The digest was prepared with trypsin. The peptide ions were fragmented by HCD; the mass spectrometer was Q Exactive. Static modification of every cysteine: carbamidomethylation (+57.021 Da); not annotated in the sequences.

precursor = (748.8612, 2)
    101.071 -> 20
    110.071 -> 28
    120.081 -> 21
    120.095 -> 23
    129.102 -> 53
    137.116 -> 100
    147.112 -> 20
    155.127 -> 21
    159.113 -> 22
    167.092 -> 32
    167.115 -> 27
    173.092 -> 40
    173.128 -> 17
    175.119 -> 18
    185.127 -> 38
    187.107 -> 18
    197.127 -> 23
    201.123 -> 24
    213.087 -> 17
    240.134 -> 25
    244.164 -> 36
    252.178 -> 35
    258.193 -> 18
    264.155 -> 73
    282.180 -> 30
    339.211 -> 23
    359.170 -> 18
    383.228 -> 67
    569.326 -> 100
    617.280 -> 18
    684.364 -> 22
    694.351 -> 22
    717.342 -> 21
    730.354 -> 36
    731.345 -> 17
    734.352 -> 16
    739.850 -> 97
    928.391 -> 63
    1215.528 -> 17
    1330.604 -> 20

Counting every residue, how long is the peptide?
13 residues in total.

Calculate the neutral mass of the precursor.
1495.708 Da, calculated as (m/z − 1.00728) × 2.

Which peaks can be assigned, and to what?
185.127 → y1
282.180 → y2
569.326 → y5
617.280 → y11 2+
1330.604 → y12
928.391 → b8
167.115 → y1-H2O
739.850 → precursor-H2O 2+
101.071 → Imm-Q
120.081 → Imm-F

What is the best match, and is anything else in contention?
R(+10)PCGGFQDSLSPR(+10)
Confidence: almost certain, 99%